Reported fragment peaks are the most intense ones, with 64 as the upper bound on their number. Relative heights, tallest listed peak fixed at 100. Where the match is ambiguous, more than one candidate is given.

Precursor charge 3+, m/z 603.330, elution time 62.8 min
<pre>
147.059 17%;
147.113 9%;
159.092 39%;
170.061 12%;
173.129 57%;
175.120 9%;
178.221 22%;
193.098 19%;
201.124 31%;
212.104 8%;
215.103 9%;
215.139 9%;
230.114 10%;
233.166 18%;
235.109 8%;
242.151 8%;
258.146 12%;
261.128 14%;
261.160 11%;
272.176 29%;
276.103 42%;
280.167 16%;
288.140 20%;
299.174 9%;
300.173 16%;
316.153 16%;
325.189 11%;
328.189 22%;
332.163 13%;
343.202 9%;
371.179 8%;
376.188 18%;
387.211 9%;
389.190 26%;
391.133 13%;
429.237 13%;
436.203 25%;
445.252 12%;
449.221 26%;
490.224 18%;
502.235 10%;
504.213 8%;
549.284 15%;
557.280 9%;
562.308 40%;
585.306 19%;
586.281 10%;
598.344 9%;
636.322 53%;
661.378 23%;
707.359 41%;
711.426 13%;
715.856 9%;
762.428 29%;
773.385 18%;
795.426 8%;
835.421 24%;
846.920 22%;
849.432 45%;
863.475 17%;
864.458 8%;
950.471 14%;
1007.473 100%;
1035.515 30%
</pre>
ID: WLLQGIFSTTVLC[+71.0371]QK - 75%
Labelled peaks: y1+ 147.11; imm W 159.09; y2-NH3+ 258.15; a2+ 272.18; int. LQG 299.17; b2+ 300.17; int. VLC[+71.0371] 387.21; y3+ 449.22; y9++ 549.28; y4+ 562.31; b5+ 598.34; y5+ 661.38; b6+ 711.43; y6+ 762.43; y7+ 863.48

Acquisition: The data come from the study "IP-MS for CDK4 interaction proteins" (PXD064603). Sample from Homo sapiens. Conditions of this sample: strain: HEK-293T; material: cells; genotype: Flag-CDK4 overexpression; treatment: anti-Flag immunoprecipitation; time: 48 h after transfection; extract: Flag M2-agarose pull-down, SDS-PAGE. Digested with trypsin. Fragment spectra were generated by HCD and measured on Orbitrap Fusion Lumos.